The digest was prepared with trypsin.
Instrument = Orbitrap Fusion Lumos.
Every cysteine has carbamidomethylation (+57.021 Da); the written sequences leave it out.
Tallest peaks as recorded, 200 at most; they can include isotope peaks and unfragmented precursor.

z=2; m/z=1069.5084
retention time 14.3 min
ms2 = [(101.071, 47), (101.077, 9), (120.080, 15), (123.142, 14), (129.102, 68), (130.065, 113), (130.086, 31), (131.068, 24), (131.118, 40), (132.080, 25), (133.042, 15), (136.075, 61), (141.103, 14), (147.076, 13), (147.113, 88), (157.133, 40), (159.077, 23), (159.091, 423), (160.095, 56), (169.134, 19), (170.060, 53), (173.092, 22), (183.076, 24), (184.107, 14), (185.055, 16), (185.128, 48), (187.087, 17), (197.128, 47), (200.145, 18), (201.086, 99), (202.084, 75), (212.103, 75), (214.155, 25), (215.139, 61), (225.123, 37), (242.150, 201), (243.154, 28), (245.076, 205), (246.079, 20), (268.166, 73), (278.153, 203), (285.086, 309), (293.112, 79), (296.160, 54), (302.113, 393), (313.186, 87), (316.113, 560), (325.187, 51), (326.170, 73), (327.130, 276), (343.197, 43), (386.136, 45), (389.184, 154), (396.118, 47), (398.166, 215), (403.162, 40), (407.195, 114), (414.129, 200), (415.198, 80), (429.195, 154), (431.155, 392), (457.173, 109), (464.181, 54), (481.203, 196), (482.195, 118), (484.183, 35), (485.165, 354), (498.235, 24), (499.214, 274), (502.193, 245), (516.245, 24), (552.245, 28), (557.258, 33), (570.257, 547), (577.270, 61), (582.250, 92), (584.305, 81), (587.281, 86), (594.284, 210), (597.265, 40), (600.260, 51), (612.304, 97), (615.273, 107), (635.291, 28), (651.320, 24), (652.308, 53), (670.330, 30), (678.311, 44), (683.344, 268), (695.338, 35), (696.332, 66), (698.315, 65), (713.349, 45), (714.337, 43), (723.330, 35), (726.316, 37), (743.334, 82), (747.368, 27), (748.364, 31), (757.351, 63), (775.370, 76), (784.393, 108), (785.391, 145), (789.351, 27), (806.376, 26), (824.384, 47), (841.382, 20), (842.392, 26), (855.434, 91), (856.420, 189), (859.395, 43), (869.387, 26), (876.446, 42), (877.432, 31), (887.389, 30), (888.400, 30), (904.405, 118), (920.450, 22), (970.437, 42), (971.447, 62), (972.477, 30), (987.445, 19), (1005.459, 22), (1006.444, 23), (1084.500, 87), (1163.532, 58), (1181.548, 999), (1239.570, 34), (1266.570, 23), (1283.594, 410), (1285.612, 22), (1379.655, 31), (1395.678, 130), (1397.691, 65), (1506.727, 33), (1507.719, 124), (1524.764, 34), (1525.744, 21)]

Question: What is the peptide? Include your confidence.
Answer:
- WDEALQLTPNDATLYEMK (99%)

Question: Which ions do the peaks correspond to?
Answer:
101.071	imm(Q)
129.102	y1-H2O
130.086	y1-NH3
136.075	imm(Y)
147.113	y1
157.133	internal AL-CO
159.091	imm(W)
160.095	imm(W) 13C
173.092	internal AT
183.076	internal EA-H2O
184.107	internal PN-CO
185.128	internal AL
197.128	internal LT-H2O
201.086	internal EA
212.103	internal PN
214.155	internal LQ-CO
215.139	internal LT
242.150	internal LQ
243.154	internal LQ 13C
245.076	internal DE
246.079	internal DE 13C
278.153	y2
293.112	internal YE
302.113	b2
313.186	internal ALQ
316.113	internal DEA
325.187	internal QLT-H2O
327.130	internal PND
343.197	internal QLT
389.184	y3-H2O
398.166	internal PNDA
403.162	a3
407.195	y3
429.195	internal DEAL
431.155	b3
484.183	b4-H2O
499.214	internal PNDAT
502.193	b4
552.245	y4-H2O
570.257	y4
587.281	a5
597.265	b5-H2O
615.273	b5
683.344	y5
726.316	b6-NH3
743.334	b6
784.393	y6
855.434	y7
856.420	b7
1084.500	y9
1163.532	y10-H2O
1181.548	y10
1266.570	b11-NH3
1283.594	b11
1395.678	y12
1506.727	y13-NH3

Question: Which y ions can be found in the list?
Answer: y1, y2, y3, y4, y5, y6, y7, y9, y10 and y12.

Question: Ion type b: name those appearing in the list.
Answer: b2, b3, b4, b5, b6, b7 and b11.